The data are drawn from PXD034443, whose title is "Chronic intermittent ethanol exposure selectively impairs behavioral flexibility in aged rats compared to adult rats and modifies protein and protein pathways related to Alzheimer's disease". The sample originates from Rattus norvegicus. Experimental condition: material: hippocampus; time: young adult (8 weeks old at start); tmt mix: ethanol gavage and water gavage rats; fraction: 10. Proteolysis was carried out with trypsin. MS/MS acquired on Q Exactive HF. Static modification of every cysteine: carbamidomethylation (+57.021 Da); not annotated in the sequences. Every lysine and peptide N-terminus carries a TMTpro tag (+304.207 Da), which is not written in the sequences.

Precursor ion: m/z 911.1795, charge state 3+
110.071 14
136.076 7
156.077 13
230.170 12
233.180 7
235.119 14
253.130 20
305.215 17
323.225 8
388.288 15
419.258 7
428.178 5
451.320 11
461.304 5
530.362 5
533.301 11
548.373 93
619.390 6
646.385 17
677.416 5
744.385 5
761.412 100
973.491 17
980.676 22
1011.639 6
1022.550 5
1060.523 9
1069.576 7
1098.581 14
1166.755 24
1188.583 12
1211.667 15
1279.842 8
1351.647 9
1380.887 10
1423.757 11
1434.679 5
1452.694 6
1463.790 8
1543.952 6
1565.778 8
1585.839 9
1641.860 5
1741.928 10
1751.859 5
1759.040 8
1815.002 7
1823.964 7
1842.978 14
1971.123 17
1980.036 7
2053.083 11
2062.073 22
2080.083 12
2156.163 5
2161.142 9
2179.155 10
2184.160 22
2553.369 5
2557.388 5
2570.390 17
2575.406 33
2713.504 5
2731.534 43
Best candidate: NNLDPDSQYTLWKPK (firm, 99%)
Modified residues: only the fixed ones
Monoisotopic mass: 2730.5163 Da
Precursor error: +0.2 ppm
Protein match: Dehydrogenase/reductase 7 (Dhrs7, D4A0T8)
Residues: 322-336
Protein's organism: Rattus norvegicus
Explained peaks: b4+ at 761.412, y2+ at 548.373, parent+ at 2731.534, y4+ at 1166.755, b13+ at 2184.160, y3+ at 980.676, tag ion at 305.215, b3+ at 646.385, y11+ at 1971.123, b6+ at 973.491, b8+ at 1188.583, b2+ at 533.301, y1+ at 451.320, y6+ at 1380.887, b9+ at 1351.647, b7+ at 1060.523, y5+ at 1279.842, y9+ at 1759.040, b11+ at 1565.778, imm(Y) at 136.076, b1+ at 419.258, b10+ at 1452.694, internal WK at 619.390, y7+ at 1543.952, a13+ at 2156.163, b10-H2O+ at 1434.679, b12+ at 1751.859, internal PDSQ at 428.178, y2-H2O+ at 530.362, b4-NH3+ at 744.385